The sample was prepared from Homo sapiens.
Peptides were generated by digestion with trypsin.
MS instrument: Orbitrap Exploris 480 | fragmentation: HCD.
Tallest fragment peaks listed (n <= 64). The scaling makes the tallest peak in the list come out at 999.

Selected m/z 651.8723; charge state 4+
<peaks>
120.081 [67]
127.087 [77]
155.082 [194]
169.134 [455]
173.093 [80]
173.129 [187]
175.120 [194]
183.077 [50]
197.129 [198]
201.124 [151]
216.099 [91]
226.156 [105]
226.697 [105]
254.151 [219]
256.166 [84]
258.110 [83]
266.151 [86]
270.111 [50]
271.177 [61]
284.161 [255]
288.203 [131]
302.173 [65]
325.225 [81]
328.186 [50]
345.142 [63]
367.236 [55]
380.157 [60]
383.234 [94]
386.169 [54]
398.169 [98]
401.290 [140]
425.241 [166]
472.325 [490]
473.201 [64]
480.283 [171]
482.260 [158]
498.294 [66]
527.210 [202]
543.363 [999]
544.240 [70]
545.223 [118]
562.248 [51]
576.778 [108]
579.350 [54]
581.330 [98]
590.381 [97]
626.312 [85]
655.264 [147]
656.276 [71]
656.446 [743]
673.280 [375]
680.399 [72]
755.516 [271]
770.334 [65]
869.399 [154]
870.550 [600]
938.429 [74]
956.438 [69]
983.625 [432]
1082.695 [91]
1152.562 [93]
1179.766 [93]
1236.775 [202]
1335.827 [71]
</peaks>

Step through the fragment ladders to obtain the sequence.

For the precursor at m/z 651.8723 in charge state 4+, the neutral mass is 2603.460 Da.

Start at 19.018 (water plus a proton) and follow the y series from the C-terminus:
y1 175.120: +156.102 = R
y2 288.203: +113.083 = L/I
y3 401.290: +113.087 = L/I
y4 472.325: +71.035 = A
y5 543.363: +71.038 = A
y6 656.446: +113.083 = L/I
y7 755.516: +99.070 = V
y8 870.550: +115.034 = D
y9 983.625: +113.075 = L/I
y10 1082.695: +99.070 = V
y11 1179.766: +97.071 = P
y12 1236.775: +57.009 = G
y13 1335.827: +99.052 = V
Spacing between the final y ion and MH+: 1268.64 = a stretch of undetermined residues

b series (read from the N-terminus; start 1.007, a proton):
b(n) 545.223: +544.216 = a stretch of undetermined residues
b(n) 673.280: +128.057 = Q
b(n) 770.334: +97.054 = P
b(n) 869.399: +99.065 = V
b(n) 956.438: +87.039 = S

Across the two ladders, b 956.438 to the complement of y 1335.827: 313.21 = a stretch of undetermined residues

These singly charged ions give only part of the sequence: {544.216}QPVS{313.21}VGPVLDVLAALLR. Each L may be isoleucine.

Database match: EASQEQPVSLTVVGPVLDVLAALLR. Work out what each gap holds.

544.216 Da is EASQE, whose residues add up to 544.213.
313.21 Da is LTV, whose residues add up to 313.200.
Its calculated mass is 2603.453 Da, and the precursor gives 2603.460.

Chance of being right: 0.99
Ions assigned:
m/z 175.120: y1
m/z 288.203: y2
m/z 401.290: y3
m/z 472.325: y4
m/z 543.363: y5
m/z 656.446: y6
m/z 755.516: y7
m/z 870.550: y8
m/z 983.625: y9
m/z 1082.695: y10
m/z 1179.766: y11
m/z 590.381: y11 2+
m/z 1236.775: y12
m/z 1335.827: y13
m/z 545.223: b5
m/z 673.280: b6
m/z 770.334: b7
m/z 869.399: b8
m/z 956.438: b9
m/z 271.177: y2-NH3
m/z 183.077: b2-H2O
m/z 270.111: b3-H2O
m/z 398.169: b4-H2O
m/z 527.210: b5-H2O
m/z 655.264: b6-H2O
m/z 938.429: b9-H2O
m/z 1152.562: b11-H2O
m/z 173.093: a2
m/z 127.087: int GP-CO
m/z 155.082: int GP
m/z 169.134: int PV-CO
m/z 173.129: int SL-CO
m/z 197.129: int PV
m/z 201.124: int SL
m/z 216.099: int SQ
m/z 254.151: int VGP
m/z 256.166: int VVG
m/z 258.110: int QE
m/z 266.151: int PVS-H2O
m/z 284.161: int PVS
m/z 302.173: int SLT
m/z 328.186: int VLD
m/z 345.142: int SQE
m/z 367.236: int GPVL
m/z 386.169: int QEQ
m/z 425.241: int PVLD
m/z 473.201: int SQEQ
m/z 498.294: int PVSLT